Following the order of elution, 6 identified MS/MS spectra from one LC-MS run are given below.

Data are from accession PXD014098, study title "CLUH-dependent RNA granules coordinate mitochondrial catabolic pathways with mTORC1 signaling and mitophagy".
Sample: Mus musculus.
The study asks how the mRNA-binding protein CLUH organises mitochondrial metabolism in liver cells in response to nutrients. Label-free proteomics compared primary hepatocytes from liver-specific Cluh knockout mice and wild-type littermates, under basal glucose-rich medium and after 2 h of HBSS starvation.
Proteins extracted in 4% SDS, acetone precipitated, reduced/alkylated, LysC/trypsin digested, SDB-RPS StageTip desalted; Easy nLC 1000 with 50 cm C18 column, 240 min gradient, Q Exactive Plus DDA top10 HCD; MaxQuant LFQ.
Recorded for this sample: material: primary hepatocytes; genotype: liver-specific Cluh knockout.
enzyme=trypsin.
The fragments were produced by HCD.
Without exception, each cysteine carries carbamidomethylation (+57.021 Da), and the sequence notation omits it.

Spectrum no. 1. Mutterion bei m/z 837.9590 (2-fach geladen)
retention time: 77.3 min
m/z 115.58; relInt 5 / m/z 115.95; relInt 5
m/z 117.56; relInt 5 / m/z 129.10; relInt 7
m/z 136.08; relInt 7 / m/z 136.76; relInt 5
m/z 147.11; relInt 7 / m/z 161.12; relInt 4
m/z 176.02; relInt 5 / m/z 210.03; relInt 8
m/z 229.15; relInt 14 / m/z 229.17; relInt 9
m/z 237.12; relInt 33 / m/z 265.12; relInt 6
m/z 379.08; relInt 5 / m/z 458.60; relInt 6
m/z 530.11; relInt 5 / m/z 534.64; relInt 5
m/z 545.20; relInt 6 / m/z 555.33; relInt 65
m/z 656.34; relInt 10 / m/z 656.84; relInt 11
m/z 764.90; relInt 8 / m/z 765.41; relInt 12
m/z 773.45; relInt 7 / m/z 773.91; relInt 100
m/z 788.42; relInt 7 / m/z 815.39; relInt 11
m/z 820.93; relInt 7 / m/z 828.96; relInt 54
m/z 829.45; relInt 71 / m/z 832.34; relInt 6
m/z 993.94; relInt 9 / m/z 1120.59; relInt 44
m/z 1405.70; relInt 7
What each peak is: 147.11: y1 +K, 773.45: y6, 1120.59: y9 +FAE, 555.33: b5, 764.90: b13++, 129.10: y1-H2O, 828.96: precursor-H2O++, 829.45: precursor-NH3++, 136.08: Imm-Y, 765.41: b13++ iso1
Potential peptides:
1. LRAVDFAERHGYIK (prob. 90%)
Mods: none
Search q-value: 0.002

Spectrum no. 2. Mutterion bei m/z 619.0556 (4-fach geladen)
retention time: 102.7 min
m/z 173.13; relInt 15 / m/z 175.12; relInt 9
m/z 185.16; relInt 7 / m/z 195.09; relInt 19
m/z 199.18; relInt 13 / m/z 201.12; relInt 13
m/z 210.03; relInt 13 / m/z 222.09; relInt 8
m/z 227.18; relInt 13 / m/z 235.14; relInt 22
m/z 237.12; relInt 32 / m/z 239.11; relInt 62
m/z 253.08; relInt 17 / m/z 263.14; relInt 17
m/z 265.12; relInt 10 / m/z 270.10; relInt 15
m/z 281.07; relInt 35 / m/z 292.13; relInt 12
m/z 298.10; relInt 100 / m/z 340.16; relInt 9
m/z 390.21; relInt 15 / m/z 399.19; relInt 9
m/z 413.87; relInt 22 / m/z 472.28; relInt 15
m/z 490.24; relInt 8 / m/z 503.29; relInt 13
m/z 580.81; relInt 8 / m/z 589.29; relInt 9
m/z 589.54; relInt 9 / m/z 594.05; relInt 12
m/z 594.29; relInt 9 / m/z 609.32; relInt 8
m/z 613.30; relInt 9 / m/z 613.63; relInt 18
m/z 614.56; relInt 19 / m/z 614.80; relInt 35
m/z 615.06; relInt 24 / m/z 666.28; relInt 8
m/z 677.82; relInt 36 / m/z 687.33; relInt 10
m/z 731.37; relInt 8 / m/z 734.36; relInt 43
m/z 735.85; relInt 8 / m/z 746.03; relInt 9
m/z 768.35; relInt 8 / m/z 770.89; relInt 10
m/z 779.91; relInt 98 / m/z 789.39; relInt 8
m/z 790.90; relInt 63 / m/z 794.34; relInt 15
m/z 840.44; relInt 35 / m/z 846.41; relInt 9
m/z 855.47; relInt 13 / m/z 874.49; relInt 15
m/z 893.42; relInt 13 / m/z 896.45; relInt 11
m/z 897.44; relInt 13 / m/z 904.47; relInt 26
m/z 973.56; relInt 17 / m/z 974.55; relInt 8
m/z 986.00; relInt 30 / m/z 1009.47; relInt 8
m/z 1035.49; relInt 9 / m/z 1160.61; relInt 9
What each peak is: 175.12: y1 +R, 390.21: y3 +SQ, 503.29: y4 +I, 897.44: y7 +CPH, 413.87: y10+++ +ARD, 677.82: y11++ +D, 734.36: y12++ +I, 790.90: y13++ +L, 840.44: y14++ +V, 904.47: y15++ +Q, 986.00: y16++ +Y, 239.11: b2 +TH, 340.16: b3 +T, 666.28: b5 +YY, 794.34: b6 +Q, 893.42: b7 +V, 731.37: b12++, 614.56: precursor-H2O++++, 614.80: precursor-NH3++++, 615.06: precursor-NH3++++ iso1
Potential peptides:
1. THTYYQVLIDARDCPHISQR (prob. 99%)
Mods: only the fixed ones
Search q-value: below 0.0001

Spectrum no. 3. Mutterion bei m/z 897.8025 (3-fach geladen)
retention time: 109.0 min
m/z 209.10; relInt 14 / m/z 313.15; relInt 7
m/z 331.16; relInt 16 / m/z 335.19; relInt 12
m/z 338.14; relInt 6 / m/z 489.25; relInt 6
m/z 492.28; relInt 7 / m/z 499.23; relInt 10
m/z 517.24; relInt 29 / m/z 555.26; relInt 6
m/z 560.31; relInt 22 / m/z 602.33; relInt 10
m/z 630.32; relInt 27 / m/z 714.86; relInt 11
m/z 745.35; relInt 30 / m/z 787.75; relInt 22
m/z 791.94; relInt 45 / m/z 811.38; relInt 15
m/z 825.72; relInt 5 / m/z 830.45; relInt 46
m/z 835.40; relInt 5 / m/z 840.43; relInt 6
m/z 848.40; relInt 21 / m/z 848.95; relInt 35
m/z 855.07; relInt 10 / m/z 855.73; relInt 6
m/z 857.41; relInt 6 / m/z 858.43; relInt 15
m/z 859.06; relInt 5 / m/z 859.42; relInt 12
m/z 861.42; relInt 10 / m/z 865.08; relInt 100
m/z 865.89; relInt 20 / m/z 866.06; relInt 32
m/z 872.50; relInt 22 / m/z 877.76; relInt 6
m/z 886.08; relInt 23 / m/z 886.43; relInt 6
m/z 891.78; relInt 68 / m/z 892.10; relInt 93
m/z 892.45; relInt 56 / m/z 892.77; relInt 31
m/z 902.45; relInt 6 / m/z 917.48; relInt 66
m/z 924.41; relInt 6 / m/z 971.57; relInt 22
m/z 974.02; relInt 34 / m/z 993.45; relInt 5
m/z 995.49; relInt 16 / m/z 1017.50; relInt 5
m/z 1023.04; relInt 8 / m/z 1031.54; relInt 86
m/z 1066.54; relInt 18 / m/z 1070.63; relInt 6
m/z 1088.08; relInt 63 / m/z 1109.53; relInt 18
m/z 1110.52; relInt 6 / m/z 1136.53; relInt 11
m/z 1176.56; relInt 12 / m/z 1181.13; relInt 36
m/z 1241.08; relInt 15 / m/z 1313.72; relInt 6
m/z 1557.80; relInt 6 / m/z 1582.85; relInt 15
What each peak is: 335.19: y3 +STK, 560.31: y5 +PQ, 872.50: y8 +GRV, 971.57: y9 +V, 1070.63: y10 +V, 1313.72: y12 +NE, 1582.85: y15 +PAT, 791.94: y15++, 848.95: y16++ +N, 917.48: y17++ +H, 974.02: y18++ +I, 1031.54: y19++ +D, 1088.08: y20++ +I, 1181.13: y21++ +W, 787.75: y21+++, 331.16: b3 +SDK, 517.24: b4 +W, 630.32: b5 +I, 745.35: b6 +D, 858.43: b7 +I, 995.49: b8 +H, 1109.53: b9 +N, 555.26: b9++, 811.38: b14++, 1066.54: b19++, 1023.04: y19-NH3++, 313.15: b3-H2O, 499.23: b4-H2O, 840.43: b7-H2O, 489.25: b8-H2O++, 602.33: a5, 830.45: a7, 891.78: precursor-H2O+++
Potential peptides:
1. SDKWIDIHNPATNEVVGRVPQSTK (prob. 99%)
Mods: none
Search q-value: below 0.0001

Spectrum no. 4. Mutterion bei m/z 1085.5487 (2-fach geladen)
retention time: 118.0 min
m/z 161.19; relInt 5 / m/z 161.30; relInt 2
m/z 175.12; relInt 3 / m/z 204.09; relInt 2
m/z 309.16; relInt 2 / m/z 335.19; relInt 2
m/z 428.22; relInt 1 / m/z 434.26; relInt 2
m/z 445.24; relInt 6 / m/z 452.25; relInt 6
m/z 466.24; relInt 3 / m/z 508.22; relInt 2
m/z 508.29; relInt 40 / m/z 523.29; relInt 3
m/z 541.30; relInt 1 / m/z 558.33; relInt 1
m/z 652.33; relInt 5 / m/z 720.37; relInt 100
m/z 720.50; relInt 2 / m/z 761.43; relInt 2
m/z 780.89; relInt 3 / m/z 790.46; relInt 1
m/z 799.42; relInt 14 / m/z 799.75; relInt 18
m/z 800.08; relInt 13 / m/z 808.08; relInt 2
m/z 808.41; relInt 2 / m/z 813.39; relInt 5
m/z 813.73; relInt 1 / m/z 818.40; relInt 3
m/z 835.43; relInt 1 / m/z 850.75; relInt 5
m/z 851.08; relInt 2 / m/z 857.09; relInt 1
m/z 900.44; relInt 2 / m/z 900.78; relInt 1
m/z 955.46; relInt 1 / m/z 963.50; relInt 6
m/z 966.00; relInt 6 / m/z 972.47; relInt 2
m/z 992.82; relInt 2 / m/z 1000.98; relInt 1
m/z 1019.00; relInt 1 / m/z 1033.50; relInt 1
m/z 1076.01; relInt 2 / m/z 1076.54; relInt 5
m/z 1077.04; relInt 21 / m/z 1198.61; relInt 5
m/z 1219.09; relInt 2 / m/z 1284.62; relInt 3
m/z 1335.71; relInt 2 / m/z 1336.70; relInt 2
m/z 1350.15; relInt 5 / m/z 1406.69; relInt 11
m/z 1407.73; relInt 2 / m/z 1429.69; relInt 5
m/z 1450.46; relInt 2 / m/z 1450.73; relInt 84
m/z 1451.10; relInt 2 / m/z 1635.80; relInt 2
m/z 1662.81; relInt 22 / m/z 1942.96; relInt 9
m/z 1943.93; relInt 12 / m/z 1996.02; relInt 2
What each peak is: 175.12: y1 +R, 508.29: y4 +YGL, 720.37: y6 +PD, 780.89: y14++, 1942.96: y18, 1335.71: b13, 1450.73: b14 +D, 1662.81: b16 +PD, 1076.54: precursor-H2O++, 1077.04: precursor-NH3++, 1336.70: b13 iso1
Potential peptides:
1. NLPVGEAGRLAQEDPDYGLR (prob. 90%)
Mods: none
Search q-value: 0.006

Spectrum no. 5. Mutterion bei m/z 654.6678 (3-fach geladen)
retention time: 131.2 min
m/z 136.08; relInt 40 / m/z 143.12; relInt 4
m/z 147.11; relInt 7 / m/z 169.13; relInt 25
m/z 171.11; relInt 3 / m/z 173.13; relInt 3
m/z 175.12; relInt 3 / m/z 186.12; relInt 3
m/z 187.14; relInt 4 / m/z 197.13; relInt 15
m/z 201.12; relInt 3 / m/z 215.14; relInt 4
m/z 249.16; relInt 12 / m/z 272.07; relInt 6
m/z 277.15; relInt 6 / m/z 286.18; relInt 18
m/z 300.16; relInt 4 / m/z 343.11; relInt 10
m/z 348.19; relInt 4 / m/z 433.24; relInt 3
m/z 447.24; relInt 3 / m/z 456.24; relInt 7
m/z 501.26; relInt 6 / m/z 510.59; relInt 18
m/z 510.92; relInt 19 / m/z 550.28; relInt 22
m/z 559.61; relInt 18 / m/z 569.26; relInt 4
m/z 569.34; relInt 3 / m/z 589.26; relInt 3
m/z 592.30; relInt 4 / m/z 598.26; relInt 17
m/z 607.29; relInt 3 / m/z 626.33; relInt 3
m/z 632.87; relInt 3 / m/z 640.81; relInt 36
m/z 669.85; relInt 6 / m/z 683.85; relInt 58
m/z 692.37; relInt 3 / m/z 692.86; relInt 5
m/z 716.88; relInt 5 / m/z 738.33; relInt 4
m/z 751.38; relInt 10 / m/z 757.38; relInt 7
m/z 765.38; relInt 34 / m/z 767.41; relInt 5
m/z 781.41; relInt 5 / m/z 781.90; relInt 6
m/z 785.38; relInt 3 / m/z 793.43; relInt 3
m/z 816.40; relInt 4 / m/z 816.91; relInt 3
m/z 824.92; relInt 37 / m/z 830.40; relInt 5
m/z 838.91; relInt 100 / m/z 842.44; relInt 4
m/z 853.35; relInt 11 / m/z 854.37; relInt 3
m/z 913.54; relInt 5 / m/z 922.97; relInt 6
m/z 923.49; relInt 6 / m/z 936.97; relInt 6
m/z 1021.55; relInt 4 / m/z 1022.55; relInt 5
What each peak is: 286.18: y3 +PVA, 433.24: y4 +F, 683.85: b11++, 765.38: b12++ +Y, 838.91: b13++ +F, 936.97: b15++ +PV, 171.11: y2-H2O, 300.16: int EGI, 136.08: Imm-Y
Potential peptides:
1. DEGIYRERLPHYFPVA (prob. 90%)
Mods: none
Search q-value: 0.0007

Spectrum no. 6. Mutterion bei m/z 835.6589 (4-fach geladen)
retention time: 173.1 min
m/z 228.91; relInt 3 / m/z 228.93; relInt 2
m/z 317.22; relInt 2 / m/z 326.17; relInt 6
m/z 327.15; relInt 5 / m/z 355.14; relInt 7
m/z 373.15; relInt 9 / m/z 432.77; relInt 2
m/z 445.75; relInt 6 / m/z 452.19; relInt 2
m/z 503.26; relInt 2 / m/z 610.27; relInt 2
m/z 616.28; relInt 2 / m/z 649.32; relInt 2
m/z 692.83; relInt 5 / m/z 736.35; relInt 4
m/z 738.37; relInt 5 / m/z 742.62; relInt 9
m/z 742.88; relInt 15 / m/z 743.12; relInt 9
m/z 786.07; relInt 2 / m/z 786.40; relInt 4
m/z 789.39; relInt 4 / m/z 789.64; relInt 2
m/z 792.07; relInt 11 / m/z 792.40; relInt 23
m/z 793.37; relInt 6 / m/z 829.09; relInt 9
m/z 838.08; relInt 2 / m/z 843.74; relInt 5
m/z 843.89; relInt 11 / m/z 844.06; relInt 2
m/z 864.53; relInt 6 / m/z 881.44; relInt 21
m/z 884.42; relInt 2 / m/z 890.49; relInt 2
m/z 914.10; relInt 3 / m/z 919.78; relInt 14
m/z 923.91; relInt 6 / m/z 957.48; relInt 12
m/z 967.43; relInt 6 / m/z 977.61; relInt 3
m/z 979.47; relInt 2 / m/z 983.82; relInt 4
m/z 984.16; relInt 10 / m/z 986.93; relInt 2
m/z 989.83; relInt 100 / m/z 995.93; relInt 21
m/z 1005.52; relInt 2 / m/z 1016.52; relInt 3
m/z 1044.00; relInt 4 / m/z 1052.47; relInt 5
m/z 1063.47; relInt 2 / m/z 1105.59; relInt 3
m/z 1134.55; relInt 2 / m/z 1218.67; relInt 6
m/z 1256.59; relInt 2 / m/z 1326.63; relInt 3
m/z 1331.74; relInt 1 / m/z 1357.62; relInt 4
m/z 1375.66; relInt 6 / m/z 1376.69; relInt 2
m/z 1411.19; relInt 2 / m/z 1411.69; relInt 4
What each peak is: 317.22: y3 +VAK, 890.49: y9, 445.75: y9++, 1005.52: y10 +D, 503.26: y10++, 1134.55: y11 +E, 649.32: y12++ +Y, 692.83: y13++ +S, 736.35: y14++ +S, 793.37: y15++ +N, 843.89: y16++ +T, 923.91: y17++ +C, 616.28: y17+++, 967.43: y18++ +S, 995.93: y19++ +G, 1052.47: y20++ +I, 843.74: y24+++, 881.44: y25+++ +I, 919.78: y26+++ +D, 957.48: y27+++ +L, 989.83: y28+++ +P, 742.62: y28++++, 373.15: b3 +EGW, 986.93: y19-H2O++, 1256.59: y24-NH3++, 355.14: b3-H2O, 452.19: b4-H2O, 1105.59: b10-H2O, 1218.67: b11-H2O, 1331.74: b12-H2O, 326.17: int PLD, 742.88: y28++++ iso1, 743.12: y28++++ iso2
Potential peptides:
1. EGWPLDIRVGLIGSCTNSSYEDMGRSAAVAK (prob. 99%)
Mods: only the fixed ones
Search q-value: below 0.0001